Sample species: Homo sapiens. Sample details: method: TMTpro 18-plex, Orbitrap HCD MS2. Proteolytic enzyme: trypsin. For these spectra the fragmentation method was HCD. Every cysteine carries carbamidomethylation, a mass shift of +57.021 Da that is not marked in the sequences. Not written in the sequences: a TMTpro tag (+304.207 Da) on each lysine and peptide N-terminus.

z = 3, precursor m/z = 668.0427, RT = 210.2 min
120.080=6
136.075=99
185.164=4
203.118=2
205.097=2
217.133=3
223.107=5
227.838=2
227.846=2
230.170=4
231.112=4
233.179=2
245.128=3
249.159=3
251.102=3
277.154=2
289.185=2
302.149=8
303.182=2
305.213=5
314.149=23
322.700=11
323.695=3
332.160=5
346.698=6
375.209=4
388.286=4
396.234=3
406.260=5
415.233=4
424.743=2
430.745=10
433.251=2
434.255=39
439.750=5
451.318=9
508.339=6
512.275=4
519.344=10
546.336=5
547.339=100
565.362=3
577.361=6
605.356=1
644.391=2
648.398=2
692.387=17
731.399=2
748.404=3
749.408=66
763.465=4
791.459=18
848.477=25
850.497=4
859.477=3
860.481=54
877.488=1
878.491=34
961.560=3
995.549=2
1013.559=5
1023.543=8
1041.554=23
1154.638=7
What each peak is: 451.32 [y1+], 508.34 [y2+], 577.36 [y3+], 289.19 [y3++], 692.39 [y4+], 346.70 [y4++], 749.41 [y5+], 375.21 [y5++], 848.48 [y6+], 424.74 [y6++], 961.56 [y7+], 434.26 [b1+], 547.34 [b2+], 644.39 [b3+], 791.46 [b4+], 878.49 [b5+], 1041.55 [b6+], 1154.64 [b7+], 731.40 [y5-H2O+], 860.48 [b5-H2O+], 1023.54 [b6-H2O+], 406.26 [a1+], 519.34 [a2+], 763.47 [a4+], 850.50 [a5+], 1013.56 [a6+], 217.13 [int(PF-CO)], 223.11 [int(SY-CO)], 245.13 [int(PF)], 249.16 [int(YL-CO)], 251.10 [int(SY)], 277.15 [int(YL)], 314.15 [int(PFS-H2O)], 332.16 [int(PFS)], 120.08 [imm. F], 136.08 [imm. Y], 305.21 [tag ion]
Proposed peptide: EIPFSYLVGDS(-h2o)GK, probability 0.90
Theoretical neutral mass: 2001.1068 Da
Protein match: LINE-1 type transposase domain-containing protein 1 (L1TD1, Q5T7N2)
Order taken from the database: none